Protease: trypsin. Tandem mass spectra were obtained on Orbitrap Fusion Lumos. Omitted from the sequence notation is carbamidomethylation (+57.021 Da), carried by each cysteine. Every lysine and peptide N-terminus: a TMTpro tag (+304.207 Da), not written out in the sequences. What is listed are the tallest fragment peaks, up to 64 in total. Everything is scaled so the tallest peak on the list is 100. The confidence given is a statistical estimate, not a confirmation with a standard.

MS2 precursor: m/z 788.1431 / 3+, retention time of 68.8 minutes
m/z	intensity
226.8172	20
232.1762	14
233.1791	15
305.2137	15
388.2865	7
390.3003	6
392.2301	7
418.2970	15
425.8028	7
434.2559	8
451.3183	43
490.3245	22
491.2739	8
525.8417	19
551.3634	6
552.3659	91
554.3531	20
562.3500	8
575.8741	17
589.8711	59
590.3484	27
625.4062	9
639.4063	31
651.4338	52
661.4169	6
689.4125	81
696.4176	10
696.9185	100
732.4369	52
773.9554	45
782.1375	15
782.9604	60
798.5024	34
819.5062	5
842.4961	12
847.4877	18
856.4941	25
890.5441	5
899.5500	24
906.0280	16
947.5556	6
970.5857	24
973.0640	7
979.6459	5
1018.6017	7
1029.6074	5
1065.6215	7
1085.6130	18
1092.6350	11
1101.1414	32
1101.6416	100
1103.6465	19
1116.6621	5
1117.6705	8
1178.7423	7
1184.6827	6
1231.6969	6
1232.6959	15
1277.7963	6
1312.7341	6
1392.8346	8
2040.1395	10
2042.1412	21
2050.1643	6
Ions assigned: 451.3183 y1 | 552.3659 y2 | 651.4338 y3 | 798.5024 y4 | 899.5500 y5 | 970.5857 y6 | 1085.6130 y7 | 1184.6827 y8 | 1312.7341 y10 | 973.0640 y13²⁺ | 418.2970 b1 | 425.8028 b2²⁺ | 979.6459 b3 | 490.3245 b3²⁺ | 525.8417 b4²⁺ | 554.3531 b5²⁺ | 1178.7423 b6 | 589.8711 b6²⁺ | 1277.7963 b7 | 639.4063 b7²⁺ | 1392.8346 b8 | 696.9185 b8²⁺ | 732.4369 b9²⁺ | 782.9604 b10²⁺ | 856.4941 b11²⁺ | 906.0280 b12²⁺ | 773.9554 b10-H2O²⁺ | 847.4877 b11-H2O²⁺ | 947.5556 b13-H2O²⁺ | 390.3003 a1 | 782.1375 p-H2O³⁺ | 562.3500 internal KE | 305.2137 intact tag
Sequence: LKEAGAVDATFVTK
Confidence: very strong
Modifications: only the fixed ones; Molecular formula: C89[13C]21H183N19[15N]6O30; Calculated mass: 2361.4089 Da; Cleavages seen: 13 of 13; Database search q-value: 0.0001